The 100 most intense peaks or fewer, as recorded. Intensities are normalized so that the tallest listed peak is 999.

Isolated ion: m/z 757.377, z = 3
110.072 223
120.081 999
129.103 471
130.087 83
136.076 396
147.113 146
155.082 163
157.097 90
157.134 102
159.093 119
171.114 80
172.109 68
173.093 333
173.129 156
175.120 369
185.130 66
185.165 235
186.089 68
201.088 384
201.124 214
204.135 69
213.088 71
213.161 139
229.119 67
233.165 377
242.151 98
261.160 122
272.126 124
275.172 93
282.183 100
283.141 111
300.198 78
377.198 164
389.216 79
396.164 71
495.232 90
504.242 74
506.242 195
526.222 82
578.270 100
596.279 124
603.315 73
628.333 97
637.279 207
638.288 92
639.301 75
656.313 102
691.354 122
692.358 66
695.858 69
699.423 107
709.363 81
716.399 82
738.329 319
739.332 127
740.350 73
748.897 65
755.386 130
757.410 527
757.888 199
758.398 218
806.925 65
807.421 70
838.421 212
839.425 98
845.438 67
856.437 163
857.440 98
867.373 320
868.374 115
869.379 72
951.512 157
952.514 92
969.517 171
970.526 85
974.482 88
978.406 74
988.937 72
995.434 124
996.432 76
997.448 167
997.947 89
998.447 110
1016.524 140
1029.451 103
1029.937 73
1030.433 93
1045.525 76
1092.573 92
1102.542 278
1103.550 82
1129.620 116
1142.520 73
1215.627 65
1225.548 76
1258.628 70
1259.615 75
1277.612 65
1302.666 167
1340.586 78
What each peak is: y1 +K at 147.113, y2 +G at 204.135, y3 +A at 275.172, y10 at 1092.573, y14++ at 806.925, b2 +AE at 201.088, b3 +A at 272.126, y1-H2O at 129.103, y1-NH3 at 130.087, a2 at 173.093, imm. F at 120.081, imm. Y at 136.076, imm. W at 159.093, y14++ isotope at 807.421
First choice: AEAEAWYQTKFETLQAQAGK
Assignment confidence: 99%
Calculated monoisotopic mass: 2269.1015 Da
Share of listed intensity explained: 24%
Bond coverage: 7 of 19
Organism: Homo sapiens
Observed mass: 2269.109 Da
Order not shown by the fragments: A1-E2, E4-W6, Y7-K10, F11-Q17

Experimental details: organism=Homo sapiens. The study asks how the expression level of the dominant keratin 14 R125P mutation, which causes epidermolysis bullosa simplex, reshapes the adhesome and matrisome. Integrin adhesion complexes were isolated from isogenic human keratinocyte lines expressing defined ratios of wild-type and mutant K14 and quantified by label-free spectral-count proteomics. Sample conditions: material: integrin adhesion complexes from keratinocytes; time: 72 h culture; extract: DTBP-crosslinked integrin adhesion complex isolation, in-gel trypsin digestion. Protein digestion was performed with trypsin. Source instrument: Q Exactive HF.